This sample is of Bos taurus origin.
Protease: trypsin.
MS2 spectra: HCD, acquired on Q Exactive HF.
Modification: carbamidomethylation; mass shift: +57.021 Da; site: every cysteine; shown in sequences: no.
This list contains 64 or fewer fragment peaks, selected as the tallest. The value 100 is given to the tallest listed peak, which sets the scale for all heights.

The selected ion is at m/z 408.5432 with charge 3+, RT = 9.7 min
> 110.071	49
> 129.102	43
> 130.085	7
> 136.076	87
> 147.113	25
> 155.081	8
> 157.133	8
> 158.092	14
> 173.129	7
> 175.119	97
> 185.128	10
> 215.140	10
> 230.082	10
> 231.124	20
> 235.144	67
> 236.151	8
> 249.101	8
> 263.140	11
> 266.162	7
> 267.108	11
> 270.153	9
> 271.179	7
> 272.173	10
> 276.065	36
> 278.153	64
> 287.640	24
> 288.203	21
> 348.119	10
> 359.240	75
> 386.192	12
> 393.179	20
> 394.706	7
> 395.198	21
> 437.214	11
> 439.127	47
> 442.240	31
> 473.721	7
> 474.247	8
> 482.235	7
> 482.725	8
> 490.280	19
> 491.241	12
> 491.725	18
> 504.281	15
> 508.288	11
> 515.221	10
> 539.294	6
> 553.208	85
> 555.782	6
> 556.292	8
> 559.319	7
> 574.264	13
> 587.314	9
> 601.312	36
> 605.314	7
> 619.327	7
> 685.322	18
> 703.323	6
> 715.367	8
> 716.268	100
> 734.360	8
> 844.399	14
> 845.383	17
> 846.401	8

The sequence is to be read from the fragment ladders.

Taking the precursor at m/z 408.5432 with its charge of 3+, we get a neutral mass of 1222.608 Da.

y series from the C-terminal end, starting value H2O + H+ (19.018):
y1 175.119: +156.101 = R
y2 288.203: +113.084 = L/I
y3 359.240: +71.037 = A
y4 490.280: +131.040 = M
y5 619.327: +129.047 = E
y? 845.383: +226.056 = a gap that this step does not resolve
Last y -> MH+ (whole peptide): 378.23 = a gap that this step does not resolve

Take a proton (1.007) as the start and read the b series from the N-terminus:
b? 508.288: +507.281 = a gap that this step does not resolve
b? 605.314: +97.026 = N(-17.03)
b? 734.360: +129.046 = E

Between the cleavages of b 508.288 and y 845.383, by the precursor mass: 129.05 = E

These steps get as far as (378.23 Da)EN[Ammonia-loss]EMALR, leaving the gaps open. I and L are not distinguished.

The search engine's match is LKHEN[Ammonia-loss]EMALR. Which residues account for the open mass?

LKH accounts for the 378.23 gap (calc. 378.238).
Its calculated mass is 1222.613 Da, and the precursor gives 1222.608.

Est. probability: 0.90
Ions assigned: 110.071: imm(H), 158.092: y1-NH3, 175.119: y1, 271.179: y2-NH3, 288.203: y2, 359.240: y3, 482.725: y8-H2O^2+, 490.280: y4, 491.725: y8^2+, 508.288: b4, 555.782: y9^2+, 601.312: y5-H2O, 605.314: b5, 619.327: y5, 734.360: b6, 845.383: y7